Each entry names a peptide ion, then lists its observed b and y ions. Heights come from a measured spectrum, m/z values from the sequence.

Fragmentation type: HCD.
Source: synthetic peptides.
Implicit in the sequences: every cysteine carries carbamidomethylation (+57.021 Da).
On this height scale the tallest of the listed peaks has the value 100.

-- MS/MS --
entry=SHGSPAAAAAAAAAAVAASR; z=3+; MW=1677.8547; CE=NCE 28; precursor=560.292
1000.553(2) [y12]
963.464(4) [b12]
929.516(9) [y11]
892.427(8) [b11]
858.479(20) [y10]
821.390(14) [b10]
787.442(39) [y9]
750.353(20) [b9]
716.405(51) [y8]
709.363(1) [b18 2+]
679.316(21) [b8]
645.368(61) [y7]
638.326(3) [b16 2+]
608.279(9) [b7]
588.791(11) [b15 2+]
574.331(53) [y6]
553.273(26) [b14 2+]
537.242(1) [b6]
517.754(42) [b13 2+]
503.294(37) [y5]
482.236(64) [b12 2+]
446.717(87) [b11 2+]
411.199(100) [b10 2+]
404.225(25) [y4]
375.680(75) [b9 2+]
369.152(1) [b4]
340.162(30) [b8 2+]
333.188(16) [y3]
304.643(4) [b7 2+]
262.151(10) [y2]
252.150(1) [y5 2+]
225.098(2) [b2]
175.119(5) [y1]

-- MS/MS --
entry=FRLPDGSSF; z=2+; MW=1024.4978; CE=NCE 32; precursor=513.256
860.426(20) [b8]
773.394(23) [b7]
686.362(20) [b6]
629.341(15) [b5]
609.251(9) [y6]
417.261(10) [b3]
304.177(11) [b2]
253.118(32) [y2]
166.086(100) [y1]

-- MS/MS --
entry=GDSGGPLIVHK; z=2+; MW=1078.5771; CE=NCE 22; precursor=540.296
933.479(19) [b10]
907.536(11) [y9]
820.504(15) [y8]
796.420(8) [b9]
763.482(15) [y7]
706.461(27) [y6]
697.352(11) [b8]
609.408(1) [y5]
584.267(6) [b7]
511.785(8) [y10 2+]
496.324(9) [y4]
471.183(1) [b6]
454.272(100) [y9 2+]
410.756(16) [y8 2+]
383.240(24) [y3]
382.245(6) [y7 2+]
374.131(12) [b5]
353.734(4) [y6 2+]
317.109(4) [b4]
284.172(19) [y2]
260.088(6) [b3]
173.056(7) [b2]
147.113(16) [y1]

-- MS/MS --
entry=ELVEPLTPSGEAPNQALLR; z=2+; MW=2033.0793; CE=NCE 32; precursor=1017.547
1791.960(1) [y17]
1692.891(3) [y16]
1563.849(27) [y15]
1466.796(3) [y14]
1353.712(15) [y13]
1252.664(100) [y12]
1155.612(6) [y11]
1152.578(1) [b11]
1068.580(7) [y10]
1011.558(3) [y9]
882.516(15) [y8]
846.949(1) [y16 2+]
811.478(20) [y7]
782.429(15) [b7]
782.428(15) [y15 2+]
714.426(1) [y6]
681.382(2) [b6]
677.360(9) [y13 2+]
626.836(16) [y12 2+]
600.383(1) [y5]
568.298(2) [b5]
472.324(3) [y4]
471.245(8) [b4]
401.287(3) [y3]
342.202(13) [b3]
288.203(3) [y2]
243.134(30) [b2]
175.119(4) [y1]

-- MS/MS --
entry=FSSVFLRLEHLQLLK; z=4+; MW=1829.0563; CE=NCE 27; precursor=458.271
798.485(8) [y13 2+]
754.969(33) [y12 2+]
751.482(4) [y6]
729.399(3) [b12 2+]
705.435(100) [y11 2+]
631.901(13) [y10 2+]
614.424(6) [y5]
608.827(3) [b10 2+]
575.359(5) [y9 2+]
561.670(77) [y14 3+]
532.659(58) [y13 3+]
503.649(19) [y12 3+]
501.340(5) [y4]
486.602(1) [b12 3+]
470.626(11) [y11 3+]
376.245(5) [y6 2+]
373.281(3) [y3]
307.715(1) [y5 2+]
260.197(3) [y2]
235.108(11) [b2]
147.113(9) [y1]

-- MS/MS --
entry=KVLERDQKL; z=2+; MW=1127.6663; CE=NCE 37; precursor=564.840
1000.579(58) [y8]
997.579(3) [b8]
901.510(100) [y7]
869.484(31) [b7]
788.426(27) [y6]
741.425(22) [b6]
659.383(11) [y5]
499.293(9) [b8 2+]
388.255(2) [y3]
341.255(3) [b3]
260.197(6) [y2]
228.171(6) [b2]

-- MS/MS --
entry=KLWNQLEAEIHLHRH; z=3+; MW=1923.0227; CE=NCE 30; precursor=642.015
1254.670(5) [y10]
1225.658(14) [b10]
1141.586(11) [y9]
1112.573(21) [b9]
1012.544(13) [y8]
983.531(9) [b8]
941.506(7) [y7]
912.494(10) [b7]
898.471(44) [y14 2+]
884.984(12) [b14 2+]
841.929(100) [y13 2+]
812.464(15) [y6]
806.933(3) [b13 2+]
783.451(7) [b6]
748.889(52) [y12 2+]
738.404(8) [b12 2+]
699.380(53) [y5]
691.868(19) [y11 2+]
681.862(27) [b11 2+]
670.367(9) [b5]
627.839(27) [y10 2+]
613.332(1) [b10 2+]
571.297(16) [y9 2+]
562.321(76) [y4]
556.790(3) [b9 2+]
506.775(21) [y8 2+]
492.269(2) [b8 2+]
471.257(4) [y7 2+]
456.751(3) [b7 2+]
449.237(65) [y3]
428.266(15) [b3]
406.736(39) [y6 2+]
392.229(2) [b6 2+]
350.194(50) [y5 2+]
335.687(2) [b5 2+]
312.178(33) [y2]
281.664(12) [y4 2+]
242.186(22) [b2]
225.122(2) [y3 2+]
156.077(73) [y1]

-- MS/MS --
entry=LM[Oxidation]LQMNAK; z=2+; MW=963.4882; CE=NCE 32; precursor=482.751
851.411(19) [y7]
818.390(1) [b7]
747.353(1) [b6]
704.376(100) [y6]
633.310(3) [b5]
591.292(27) [y5]
502.269(2) [b4]
463.233(37) [y4]
426.209(7) [y7 2+]
374.211(5) [b3]
352.692(1) [y6 2+]
332.193(20) [y3]
296.150(1) [y5 2+]
261.127(36) [b2]
218.150(11) [y2]
147.113(14) [y1]

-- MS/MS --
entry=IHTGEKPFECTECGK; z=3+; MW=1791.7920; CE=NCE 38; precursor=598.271
1255.545(3) [y10]
1127.450(61) [y9]
1030.397(17) [y8]
883.328(24) [y7]
840.361(1) [y14 2+]
771.832(11) [y13 2+]
754.286(32) [y6]
721.308(4) [y12 2+]
666.357(1) [b6]
628.276(10) [y10 2+]
594.255(24) [y5]
564.228(14) [y9 2+]
538.262(5) [b5]
520.264(4) [b9 2+]
493.208(13) [y4]
409.219(1) [b4]
377.647(1) [y6 2+]
364.165(57) [y3]
352.198(7) [b3]
251.150(100) [b2]
204.134(26) [y2]
147.113(17) [y1]

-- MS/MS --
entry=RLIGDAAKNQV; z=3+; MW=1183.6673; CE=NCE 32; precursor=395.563
825.494(6) [b8]
697.399(29) [b7]
626.362(22) [b6]
559.320(11) [y5]
555.325(100) [b5]
534.301(4) [b10 2+]
470.272(14) [b9 2+]
440.298(28) [b4]
383.277(21) [b3]
270.192(46) [b2]
118.086(16) [y1]

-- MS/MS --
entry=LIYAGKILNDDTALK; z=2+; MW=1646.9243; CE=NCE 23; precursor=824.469
1501.826(5) [b14]
1421.763(11) [y13]
1388.742(11) [b13]
1258.700(11) [y12]
1216.657(19) [b11]
1187.663(29) [y11]
1130.642(11) [y10]
1101.630(12) [b10]
1002.547(36) [y9]
889.463(48) [y8]
872.560(20) [b8]
776.378(26) [y7]
767.927(6) [y14 2+]
759.476(37) [b7]
711.385(100) [y13 2+]
662.336(4) [y6]
659.356(3) [b12 2+]
646.392(25) [b6]
629.854(34) [y12 2+]
594.335(9) [y11 2+]
547.309(24) [y5]
518.297(6) [b5]
461.276(15) [b4]
432.282(28) [y4]
390.239(20) [b3]
331.234(4) [y3]
260.197(6) [y2]
227.175(17) [b2]
147.113(15) [y1]